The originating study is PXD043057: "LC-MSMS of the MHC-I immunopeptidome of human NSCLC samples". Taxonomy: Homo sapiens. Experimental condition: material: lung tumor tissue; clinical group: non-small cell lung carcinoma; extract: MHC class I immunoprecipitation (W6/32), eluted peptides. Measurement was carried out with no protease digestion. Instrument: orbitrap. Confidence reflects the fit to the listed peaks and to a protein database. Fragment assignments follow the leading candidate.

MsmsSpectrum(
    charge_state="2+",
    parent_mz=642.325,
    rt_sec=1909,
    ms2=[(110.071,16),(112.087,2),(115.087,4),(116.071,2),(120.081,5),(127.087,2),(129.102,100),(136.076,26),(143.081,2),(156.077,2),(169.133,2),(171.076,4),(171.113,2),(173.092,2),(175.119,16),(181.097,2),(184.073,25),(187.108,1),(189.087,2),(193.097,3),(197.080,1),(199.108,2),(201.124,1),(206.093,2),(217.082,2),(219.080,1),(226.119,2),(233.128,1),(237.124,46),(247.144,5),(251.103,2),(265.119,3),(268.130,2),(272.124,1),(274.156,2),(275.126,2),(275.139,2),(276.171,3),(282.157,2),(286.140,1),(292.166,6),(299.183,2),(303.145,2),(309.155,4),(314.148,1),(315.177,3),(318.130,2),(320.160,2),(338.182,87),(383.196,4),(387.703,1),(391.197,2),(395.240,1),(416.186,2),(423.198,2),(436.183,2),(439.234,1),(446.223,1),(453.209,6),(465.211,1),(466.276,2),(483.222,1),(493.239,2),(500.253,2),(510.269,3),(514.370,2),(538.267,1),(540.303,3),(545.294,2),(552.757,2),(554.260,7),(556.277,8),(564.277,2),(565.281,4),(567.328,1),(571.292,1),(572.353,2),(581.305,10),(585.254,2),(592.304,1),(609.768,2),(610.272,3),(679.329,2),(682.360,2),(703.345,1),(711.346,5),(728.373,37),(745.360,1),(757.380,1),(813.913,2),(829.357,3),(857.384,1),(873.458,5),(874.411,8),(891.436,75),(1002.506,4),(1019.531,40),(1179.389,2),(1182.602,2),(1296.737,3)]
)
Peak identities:
175.119  y1 +R
338.182  y2 +Y
453.209  y3 +D
581.305  y4 +K
728.373  y5 +F
891.436  y6 +Y
446.223  y6²⁺
1019.531  y7 +K
510.269  y7²⁺
1182.602  y8 +Y
265.119  b2 +TY
556.277  b4 +KY
703.345  b5 +F
436.183  y3-NH3
564.277  y4-NH3
711.346  y5-NH3
874.411  y6-NH3
1002.506  y7-NH3
538.267  b4-H2O
237.124  a2
276.171  internal-FK
292.166  internal-YK
391.197  internal-FKD
439.234  internal-KYF
554.260  internal-YFKD
567.328  internal-KYFK
112.087  R-NH3 immonium
120.081  F immonium
136.076  Y immonium
Putative IDs:
1. TYKYFKDYR | firm
Modifications: none
Chemical formula: C62H86N14O16
Matched intensity: 59%
Cleavages seen: 8 of 8
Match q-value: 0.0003
Species: Homo sapiens
Neutral mass: 1282.635 Da